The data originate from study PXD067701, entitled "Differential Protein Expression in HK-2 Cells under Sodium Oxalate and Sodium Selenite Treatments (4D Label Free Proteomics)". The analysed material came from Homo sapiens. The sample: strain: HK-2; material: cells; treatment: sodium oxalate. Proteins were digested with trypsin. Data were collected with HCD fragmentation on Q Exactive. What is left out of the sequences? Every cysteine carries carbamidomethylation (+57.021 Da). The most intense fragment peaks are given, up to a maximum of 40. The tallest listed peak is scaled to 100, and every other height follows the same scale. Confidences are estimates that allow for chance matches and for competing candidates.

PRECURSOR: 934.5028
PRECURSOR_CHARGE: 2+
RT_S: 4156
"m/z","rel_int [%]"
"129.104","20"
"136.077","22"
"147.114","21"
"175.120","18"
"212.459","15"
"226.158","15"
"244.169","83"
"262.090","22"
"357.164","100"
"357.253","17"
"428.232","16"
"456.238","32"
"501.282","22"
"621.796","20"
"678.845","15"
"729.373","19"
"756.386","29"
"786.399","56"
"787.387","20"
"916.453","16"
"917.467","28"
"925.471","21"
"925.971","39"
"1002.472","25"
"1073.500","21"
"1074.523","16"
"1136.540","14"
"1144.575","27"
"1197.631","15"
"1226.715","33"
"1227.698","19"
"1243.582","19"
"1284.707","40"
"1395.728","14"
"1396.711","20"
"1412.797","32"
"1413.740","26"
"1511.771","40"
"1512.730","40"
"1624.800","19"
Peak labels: [(147.114, "y(1)+"), (244.169, "y(2)+"), (357.253, "y(3)+"), (1284.707, "y(11)+"), (357.164, "b(3)+"), (456.238, "b(4)+"), (1136.540, "b(10)+"), (1396.711, "b(12)+"), (1511.771, "b(13)+"), (756.386, "b(13)++"), (1624.800, "b(14)+"), (129.104, "y(1)-H2O+"), (226.158, "y(2)-H2O+"), (1395.728, "y(12)-NH3+"), (925.971, "precursor-NH3++")]
Putative peptide: CPVVQSSQHLFLDLPK
Confidence: 90%
Modified residues: only the fixed ones
Formula: C84H134N22O24S
Monoisotopic mass: 1866.9662 Da
Precursor mass error: +13.3 ppm
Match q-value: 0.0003
Species: Homo sapiens
Neutral mass: 1866.991 Da